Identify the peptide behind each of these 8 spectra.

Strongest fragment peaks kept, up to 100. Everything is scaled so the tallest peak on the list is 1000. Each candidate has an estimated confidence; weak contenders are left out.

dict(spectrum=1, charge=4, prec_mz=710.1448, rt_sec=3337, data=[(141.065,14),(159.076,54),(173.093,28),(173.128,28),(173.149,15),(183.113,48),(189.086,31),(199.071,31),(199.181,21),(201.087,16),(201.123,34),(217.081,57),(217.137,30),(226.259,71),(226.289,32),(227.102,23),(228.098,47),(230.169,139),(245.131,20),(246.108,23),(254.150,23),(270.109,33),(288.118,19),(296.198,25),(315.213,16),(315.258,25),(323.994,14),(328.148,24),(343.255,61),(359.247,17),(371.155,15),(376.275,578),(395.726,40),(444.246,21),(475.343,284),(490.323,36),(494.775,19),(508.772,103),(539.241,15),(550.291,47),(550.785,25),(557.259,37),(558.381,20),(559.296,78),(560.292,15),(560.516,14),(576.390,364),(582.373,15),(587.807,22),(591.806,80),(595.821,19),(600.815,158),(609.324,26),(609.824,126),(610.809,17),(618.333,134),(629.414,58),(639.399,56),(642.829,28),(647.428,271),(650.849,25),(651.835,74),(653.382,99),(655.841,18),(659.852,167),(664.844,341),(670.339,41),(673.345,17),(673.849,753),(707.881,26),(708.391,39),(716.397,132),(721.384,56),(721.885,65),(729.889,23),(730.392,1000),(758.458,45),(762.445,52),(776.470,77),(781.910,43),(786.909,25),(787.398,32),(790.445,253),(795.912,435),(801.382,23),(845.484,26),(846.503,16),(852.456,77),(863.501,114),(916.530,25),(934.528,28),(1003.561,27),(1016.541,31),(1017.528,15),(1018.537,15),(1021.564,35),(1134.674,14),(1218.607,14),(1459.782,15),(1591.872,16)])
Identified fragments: 376.275 [y(1) +K[+229.1629]], 475.343 [y(2) +V], 576.390 [y(3) +T], 647.428 [y(4) +A], 776.470 [y(5) +E], 863.501 [y(6) +S], 934.528 [y(7) +A], 1021.564 [y(8) +S], 343.255 [b(1) +[+229.1629]-I], 490.323 [b(2) +F], 653.382 [b(3) +Y], 790.445 [b(4) +H], 395.726 [b(4)++], 444.246 [b(5)++ +P], 1016.541 [b(6) +E], 508.772 [b(6)++], 559.296 [b(7)++ +T], 609.824 [b(8)++ +T], 673.849 [b(9)++ +Q], 1459.782 [b(10) +L], 730.392 [b(10)++], 795.912 [b(11)++ +M], 852.456 [b(12)++ +I], 359.247 [y(1)-NH3], 558.381 [y(3)-H2O], 629.414 [y(4)-H2O], 315.213 [y(4)-H2O++], 758.458 [y(5)-H2O], 845.484 [y(6)-H2O], 916.530 [y(7)-H2O], 1003.561 [y(8)-H2O], 550.291 [b(7)-H2O++], 600.815 [b(8)-H2O++], 664.844 [b(9)-H2O++], 721.384 [b(10)-H2O++], 721.885 [b(10)-NH3++], 786.909 [b(11)-H2O++], 787.398 [b(11)-NH3++], 315.258 [a(1)], 762.445 [a(4)], 141.065 [int. SA-H2O], 159.076 [int. SA], 173.093 [int. AT], 173.128 [int. LS-CO], 183.113 [int. LS-H2O], 189.086 [int. SE-CO], 199.071 [int. SE-H2O], 201.087 [int. EA], 201.123 [int. LS], 217.081 [int. SE], 217.137 [int. LM-CO], 227.102 [int. PE], 228.098 [int. SAS-H2O], 245.131 [int. LM], 246.108 [int. SAS], 270.109 [int. ASE-H2O], 288.118 [int. ASE], 328.148 [int. PET], 557.259 [int. PETTQ], 670.339 [int. PETTQL], 230.169 [cleaved tag]
Leading candidate: [+229.1629]-IFYHPETTQLMILSASEATVK[+229.1629], 99%

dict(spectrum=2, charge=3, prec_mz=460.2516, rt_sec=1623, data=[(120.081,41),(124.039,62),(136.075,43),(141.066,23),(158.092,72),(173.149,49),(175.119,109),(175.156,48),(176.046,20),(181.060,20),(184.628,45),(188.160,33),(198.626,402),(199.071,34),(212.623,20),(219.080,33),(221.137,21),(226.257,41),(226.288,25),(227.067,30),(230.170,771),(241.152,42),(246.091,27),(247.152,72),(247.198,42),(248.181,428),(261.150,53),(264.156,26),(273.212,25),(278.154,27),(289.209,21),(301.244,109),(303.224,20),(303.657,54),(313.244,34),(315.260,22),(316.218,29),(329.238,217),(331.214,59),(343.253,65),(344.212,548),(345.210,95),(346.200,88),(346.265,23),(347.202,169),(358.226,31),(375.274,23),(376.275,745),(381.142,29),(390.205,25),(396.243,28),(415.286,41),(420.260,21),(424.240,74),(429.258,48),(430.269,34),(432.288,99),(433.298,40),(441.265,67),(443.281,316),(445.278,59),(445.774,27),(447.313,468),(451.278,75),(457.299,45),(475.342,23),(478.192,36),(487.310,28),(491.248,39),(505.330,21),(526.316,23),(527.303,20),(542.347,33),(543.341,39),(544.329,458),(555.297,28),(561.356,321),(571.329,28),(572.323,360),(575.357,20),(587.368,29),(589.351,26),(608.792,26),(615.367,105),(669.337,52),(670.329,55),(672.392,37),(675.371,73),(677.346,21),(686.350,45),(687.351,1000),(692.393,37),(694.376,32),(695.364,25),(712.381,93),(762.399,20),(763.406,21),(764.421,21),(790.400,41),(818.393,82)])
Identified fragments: 376.275 [y(1) +K[+229.1629]], 447.313 [y(2) +A], 561.356 [y(3) +N], 692.393 [y(4) +M], 329.238 [b(1) +[+229.1629]-V], 443.281 [b(2) +N], 572.323 [b(3) +E], 687.351 [b(4) +D], 818.393 [b(5) +M], 543.341 [y(3)-H2O], 675.371 [y(4)-NH3], 790.400 [y(5)-NH3], 555.297 [b(3)-NH3], 669.337 [b(4)-H2O], 670.329 [b(4)-NH3], 301.244 [a(1)], 415.286 [a(2)], 544.329 [a(3)], 246.091 [int. MN], 230.170 [cleaved tag]
Leading candidate: [+229.1629]-VNEDMNAK[+229.1629], 99%

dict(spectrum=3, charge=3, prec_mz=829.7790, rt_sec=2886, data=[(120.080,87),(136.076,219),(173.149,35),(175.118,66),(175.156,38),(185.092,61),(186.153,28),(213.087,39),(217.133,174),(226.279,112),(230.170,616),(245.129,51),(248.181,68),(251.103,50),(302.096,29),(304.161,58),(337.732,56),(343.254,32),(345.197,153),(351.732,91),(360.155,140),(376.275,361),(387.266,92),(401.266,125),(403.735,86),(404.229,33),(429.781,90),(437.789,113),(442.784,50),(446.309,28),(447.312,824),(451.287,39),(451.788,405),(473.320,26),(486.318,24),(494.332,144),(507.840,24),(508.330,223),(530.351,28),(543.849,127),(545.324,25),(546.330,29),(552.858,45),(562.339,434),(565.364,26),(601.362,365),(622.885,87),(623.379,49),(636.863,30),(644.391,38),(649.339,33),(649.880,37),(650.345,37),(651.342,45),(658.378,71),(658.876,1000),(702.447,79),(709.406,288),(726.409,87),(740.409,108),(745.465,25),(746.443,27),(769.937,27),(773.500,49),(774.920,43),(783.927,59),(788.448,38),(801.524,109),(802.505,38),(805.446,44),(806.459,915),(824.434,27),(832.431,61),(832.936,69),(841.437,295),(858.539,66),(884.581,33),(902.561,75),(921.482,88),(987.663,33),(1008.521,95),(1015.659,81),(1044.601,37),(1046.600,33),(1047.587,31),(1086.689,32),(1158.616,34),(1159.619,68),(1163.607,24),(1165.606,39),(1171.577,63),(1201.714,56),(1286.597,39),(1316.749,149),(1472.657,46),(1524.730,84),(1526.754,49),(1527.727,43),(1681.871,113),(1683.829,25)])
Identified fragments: 376.275 [y(1) +K[+229.1629]], 447.312 [y(2) +A], 562.339 [y(3) +D], 709.406 [y(4) +F], 806.459 [y(5) +P], 403.735 [y(5)++], 921.482 [y(6) +D], 1008.521 [y(7) +S], 1171.577 [y(8) +Y], 1286.597 [y(9) +D], 1472.657 [y(11) +AD], 345.197 [b(1) +[+229.1629]-D], 702.447 [b(2) +K[+229.1629]], 351.732 [b(2)++], 801.524 [b(3) +V], 401.266 [b(3)++], 902.561 [b(4) +T], 451.788 [b(4)++], 1015.659 [b(5) +I], 508.330 [b(5)++], 1086.689 [b(6) +A], 543.849 [b(6)++], 1201.714 [b(7) +D], 601.362 [b(7)++], 1316.749 [b(8) +D], 658.876 [b(8)++], 740.409 [b(9)++ +Y], 783.927 [b(10)++ +S], 1681.871 [b(11) +D], 841.437 [b(11)++], 788.448 [y(5)-H2O], 442.784 [b(4)-H2O++], 649.880 [b(8)-H2O++], 774.920 [b(10)-H2O++], 832.431 [b(11)-H2O++], 987.663 [a(5)], 185.092 [int. DP-CO], 213.087 [int. DP], 217.133 [int. PF-CO], 245.129 [int. PF], 251.103 [int. YS], 302.096 [int. ADD], 360.155 [int. DPF], 120.080 [imm(F)], 136.076 [imm(Y)], 230.170 [cleaved tag], 832.936 [b(11)-H2O++ 13C]
Leading candidate: [+229.1629]-DK[+229.1629]VTIADDYSDPFDAK[+229.1629], 99%

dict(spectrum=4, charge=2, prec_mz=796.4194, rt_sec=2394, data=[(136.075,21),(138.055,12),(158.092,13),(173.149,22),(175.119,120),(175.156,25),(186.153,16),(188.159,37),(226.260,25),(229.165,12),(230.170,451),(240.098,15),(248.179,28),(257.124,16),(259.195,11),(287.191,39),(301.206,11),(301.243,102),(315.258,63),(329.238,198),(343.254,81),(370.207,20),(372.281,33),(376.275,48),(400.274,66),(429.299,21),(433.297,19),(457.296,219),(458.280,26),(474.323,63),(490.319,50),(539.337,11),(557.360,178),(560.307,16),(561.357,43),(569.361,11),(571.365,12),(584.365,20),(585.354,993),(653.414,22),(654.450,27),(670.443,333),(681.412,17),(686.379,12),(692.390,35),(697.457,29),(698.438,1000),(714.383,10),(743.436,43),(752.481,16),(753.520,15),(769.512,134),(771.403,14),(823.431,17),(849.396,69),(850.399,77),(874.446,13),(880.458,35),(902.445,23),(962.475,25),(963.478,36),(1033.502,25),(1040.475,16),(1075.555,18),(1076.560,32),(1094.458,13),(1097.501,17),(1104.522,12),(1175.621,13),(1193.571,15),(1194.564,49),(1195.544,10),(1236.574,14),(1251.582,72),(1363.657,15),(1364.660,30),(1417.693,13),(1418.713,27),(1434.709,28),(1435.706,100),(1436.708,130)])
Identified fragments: 175.119 [y(1) +R], 743.436 [y(6)], 287.191 [b(1) +[+229.1629]-G], 400.274 [b(2) +I], 560.307 [b(3) +C[+57.0215]], 849.396 [b(6) +SSD], 962.475 [b(7) +I], 1075.555 [b(8) +L], 1417.693 [b(11) +VQD], 158.092 [y(1)-NH3], 259.195 [a(1)], 372.281 [a(2)], 230.170 [cleaved tag]
Leading candidate: [+229.1629]-GIC[+57.0215]SSDILVQDR, 90%

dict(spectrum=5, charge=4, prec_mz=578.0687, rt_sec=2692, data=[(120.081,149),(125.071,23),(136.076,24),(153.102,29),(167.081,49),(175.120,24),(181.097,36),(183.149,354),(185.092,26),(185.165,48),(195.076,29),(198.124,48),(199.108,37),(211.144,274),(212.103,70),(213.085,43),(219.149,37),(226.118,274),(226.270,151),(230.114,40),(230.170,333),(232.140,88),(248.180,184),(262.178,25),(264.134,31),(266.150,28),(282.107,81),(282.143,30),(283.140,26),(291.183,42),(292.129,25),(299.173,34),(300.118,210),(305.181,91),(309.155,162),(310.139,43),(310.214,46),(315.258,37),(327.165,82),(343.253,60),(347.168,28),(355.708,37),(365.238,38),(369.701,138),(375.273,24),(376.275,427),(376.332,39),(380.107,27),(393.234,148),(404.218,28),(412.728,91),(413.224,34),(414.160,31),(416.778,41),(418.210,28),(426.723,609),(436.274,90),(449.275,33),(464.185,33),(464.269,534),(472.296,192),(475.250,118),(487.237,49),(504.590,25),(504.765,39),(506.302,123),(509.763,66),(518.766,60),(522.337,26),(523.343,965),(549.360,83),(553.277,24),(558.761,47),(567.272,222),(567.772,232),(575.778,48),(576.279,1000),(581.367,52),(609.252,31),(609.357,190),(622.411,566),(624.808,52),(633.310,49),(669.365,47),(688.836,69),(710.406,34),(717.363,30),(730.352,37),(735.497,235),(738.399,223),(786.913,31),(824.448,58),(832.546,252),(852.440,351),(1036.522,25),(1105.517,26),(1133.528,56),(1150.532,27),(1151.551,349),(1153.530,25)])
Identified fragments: 376.275 [y(1) +K[+229.1629]], 523.343 [y(2) +F], 262.178 [y(2)++], 622.411 [y(3) +V], 735.497 [y(4) +L], 832.546 [y(5) +P], 416.778 [y(5)++], 343.253 [b(1) +[+229.1629]-L], 472.296 [b(2) +E], 609.357 [b(3) +H], 305.181 [b(3)++], 738.399 [b(4) +E], 369.701 [b(4)++], 852.440 [b(5) +N], 426.723 [b(5)++], 475.250 [b(6)++ +P], 1036.522 [b(7) +S], 518.766 [b(7)++], 1151.551 [b(8) +D], 576.279 [b(8)++], 624.808 [b(9)++ +P], 688.836 [b(10)++ +Q], 418.210 [b(5)-NH3++], 509.763 [b(7)-H2O++], 567.272 [b(8)-H2O++], 567.772 [b(8)-NH3++], 730.352 [b(11)-H2O++], 315.258 [a(1)], 710.406 [a(4)], 824.448 [a(5)], 167.081 [int. PS-H2O], 181.097 [int. TP-H2O], 183.149 [int. PL-CO], 185.092 [int. PS], 198.124 [int. PQ-CO], 199.108 [int. TP], 211.144 [int. PL], 212.103 [int. NP], 213.085 [int. DP], 226.118 [int. PQ], 230.114 [int. QT], 282.107 [int. PSD-H2O], 300.118 [int. PSD], 309.155 [int. PQT-H2O], 310.214 [int. PLV], 327.165 [int. PQT], 414.160 [int. NPSD], 120.081 [imm(F)], 230.170 [cleaved tag]
Leading candidate: [+229.1629]-LEHENPSDPQTPLVFK[+229.1629], 99%

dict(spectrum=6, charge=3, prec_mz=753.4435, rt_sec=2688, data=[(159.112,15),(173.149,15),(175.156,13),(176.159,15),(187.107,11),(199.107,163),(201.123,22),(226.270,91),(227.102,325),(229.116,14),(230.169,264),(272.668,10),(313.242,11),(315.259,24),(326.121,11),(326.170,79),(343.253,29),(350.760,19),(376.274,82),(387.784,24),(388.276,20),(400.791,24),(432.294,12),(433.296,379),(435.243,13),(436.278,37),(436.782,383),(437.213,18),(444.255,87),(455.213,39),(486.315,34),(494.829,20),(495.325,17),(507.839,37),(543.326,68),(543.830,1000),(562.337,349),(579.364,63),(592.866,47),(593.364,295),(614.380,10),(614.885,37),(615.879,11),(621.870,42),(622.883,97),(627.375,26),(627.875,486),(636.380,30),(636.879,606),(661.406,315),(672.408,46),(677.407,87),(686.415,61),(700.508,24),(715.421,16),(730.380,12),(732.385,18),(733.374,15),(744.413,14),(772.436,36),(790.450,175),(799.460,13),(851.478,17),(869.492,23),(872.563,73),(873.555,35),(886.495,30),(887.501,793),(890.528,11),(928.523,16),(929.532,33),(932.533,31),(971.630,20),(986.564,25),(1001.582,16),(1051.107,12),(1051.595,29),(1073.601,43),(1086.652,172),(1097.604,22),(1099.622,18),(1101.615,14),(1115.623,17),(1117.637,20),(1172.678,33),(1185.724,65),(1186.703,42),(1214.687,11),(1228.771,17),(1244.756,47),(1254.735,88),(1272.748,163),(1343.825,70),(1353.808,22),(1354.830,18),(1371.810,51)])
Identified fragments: 376.274 [y(1) +K[+229.1629]], 433.296 [y(2) +G], 562.337 [y(3) +E], 661.406 [y(4) +V], 790.450 [y(5) +E], 887.501 [y(6) +P], 444.255 [y(6)++], 986.564 [y(7) +V], 1073.601 [y(8) +S], 1172.678 [y(9) +V], 343.253 [b(1) +[+229.1629]-I], 700.508 [b(2) +K[+229.1629]], 350.760 [b(2)++], 872.563 [b(4) +GD], 436.782 [b(4)++], 971.630 [b(5) +V], 486.315 [b(5)++], 1086.652 [b(6) +D], 543.830 [b(6)++], 1185.724 [b(7) +V], 593.364 [b(7)++], 1272.748 [b(8) +S], 636.879 [b(8)++], 1371.810 [b(9) +V], 686.415 [b(9)++], 799.460 [b(11)++ +PE], 272.668 [y(3)-H2O++], 772.436 [y(5)-H2O], 869.492 [y(6)-H2O], 435.243 [y(6)-H2O++], 1254.735 [b(8)-H2O], 627.875 [b(8)-H2O++], 1353.808 [b(9)-H2O], 677.407 [b(9)-H2O++], 315.259 [a(1)], 1244.756 [a(8)], 1343.825 [a(9)], 159.112 [int. VS-CO], 187.107 [int. VS], 199.107 [int. PE-CO], 201.123 [int. EV-CO], 227.102 [int. PE], 229.116 [int. EV], 326.170 [int. VPE], 455.213 [int. PEVE], 230.169 [cleaved tag]
Leading candidate: [+229.1629]-IK[+229.1629]GDVDVSVPEVEGK[+229.1629], 99%

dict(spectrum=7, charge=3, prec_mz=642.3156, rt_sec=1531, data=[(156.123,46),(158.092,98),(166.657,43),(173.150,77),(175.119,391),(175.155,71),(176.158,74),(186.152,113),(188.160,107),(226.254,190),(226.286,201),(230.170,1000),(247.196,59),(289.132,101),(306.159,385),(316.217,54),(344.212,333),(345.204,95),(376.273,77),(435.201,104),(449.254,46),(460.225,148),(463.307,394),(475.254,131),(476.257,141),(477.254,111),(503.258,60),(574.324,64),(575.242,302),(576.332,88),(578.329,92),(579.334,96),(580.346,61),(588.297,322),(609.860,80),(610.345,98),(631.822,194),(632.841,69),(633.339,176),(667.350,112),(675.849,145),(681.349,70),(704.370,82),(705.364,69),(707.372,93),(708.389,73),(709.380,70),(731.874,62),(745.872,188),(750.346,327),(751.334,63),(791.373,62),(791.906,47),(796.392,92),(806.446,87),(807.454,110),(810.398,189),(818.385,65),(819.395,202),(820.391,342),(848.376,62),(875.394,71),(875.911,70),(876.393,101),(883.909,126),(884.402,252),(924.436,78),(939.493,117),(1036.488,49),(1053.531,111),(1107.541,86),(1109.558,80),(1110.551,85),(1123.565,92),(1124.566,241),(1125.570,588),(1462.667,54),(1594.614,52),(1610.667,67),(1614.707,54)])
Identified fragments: 175.119 [y(1) +R], 306.159 [y(2) +M], 435.201 [y(3) +E], 750.346 [y(6) +SVE], 675.849 [y(9)++ +QK[+229.1629]D], 460.225 [b(2) +[+229.1629]-DD], 575.242 [b(3) +D], 588.297 [b(6)++ +QK[+229.1629]D], 631.822 [b(7)++ +S], 681.349 [b(8)++ +V], 745.872 [b(9)++ +E], 810.398 [b(10)++ +E], 875.911 [b(11)++ +M], 158.092 [y(1)-NH3], 289.132 [y(2)-NH3], 230.170 [cleaved tag]
Leading candidate: [+229.1629]-DDDQK[+229.1629]DSVEEMR, 99%

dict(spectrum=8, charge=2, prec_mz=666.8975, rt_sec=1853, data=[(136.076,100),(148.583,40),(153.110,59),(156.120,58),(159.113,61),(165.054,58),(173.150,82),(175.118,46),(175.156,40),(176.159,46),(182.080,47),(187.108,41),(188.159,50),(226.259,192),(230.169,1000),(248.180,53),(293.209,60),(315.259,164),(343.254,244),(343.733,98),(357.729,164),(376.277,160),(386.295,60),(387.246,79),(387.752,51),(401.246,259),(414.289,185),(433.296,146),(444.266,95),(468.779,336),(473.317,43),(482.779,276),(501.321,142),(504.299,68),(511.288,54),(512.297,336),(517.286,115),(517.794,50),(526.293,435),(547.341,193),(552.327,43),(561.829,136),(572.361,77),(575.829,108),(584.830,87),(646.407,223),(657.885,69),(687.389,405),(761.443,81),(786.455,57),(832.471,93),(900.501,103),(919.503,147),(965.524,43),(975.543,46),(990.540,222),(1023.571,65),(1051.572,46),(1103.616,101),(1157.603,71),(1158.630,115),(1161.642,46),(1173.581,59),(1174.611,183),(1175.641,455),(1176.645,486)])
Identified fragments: 376.277 [y(1) +K[+229.1629]], 433.296 [y(2) +G], 547.341 [y(3) +N], 646.407 [y(4) +V], 761.443 [y(5) +D], 832.471 [y(6) +A], 919.503 [y(7) +S], 990.540 [y(8) +A], 343.254 [b(1) +[+229.1629]-L], 414.289 [b(2) +A], 501.321 [b(3) +S], 572.361 [b(4) +A], 687.389 [b(5) +D], 786.455 [b(6) +V], 900.501 [b(7) +N], 315.259 [a(1)], 386.295 [a(2)], 657.885 [precursor-H2O++], 230.169 [cleaved tag]
Leading candidate: [+229.1629]-LASADVNGK[+229.1629], 99%

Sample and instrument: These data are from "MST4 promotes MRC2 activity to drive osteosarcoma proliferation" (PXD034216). In terms of species, the sample is from Homo sapiens. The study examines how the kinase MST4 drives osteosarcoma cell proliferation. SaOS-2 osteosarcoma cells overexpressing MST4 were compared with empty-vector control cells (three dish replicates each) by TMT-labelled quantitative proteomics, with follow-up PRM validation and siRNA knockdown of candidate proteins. Recorded for this sample: strain: SaOS-2; material: osteosarcoma cells; tmt mix: MST4 overexpression and empty vector control, three replicates each. The proteins had been digested by trypsin. Instrument: Orbitrap Fusion (fragmentation by HCD).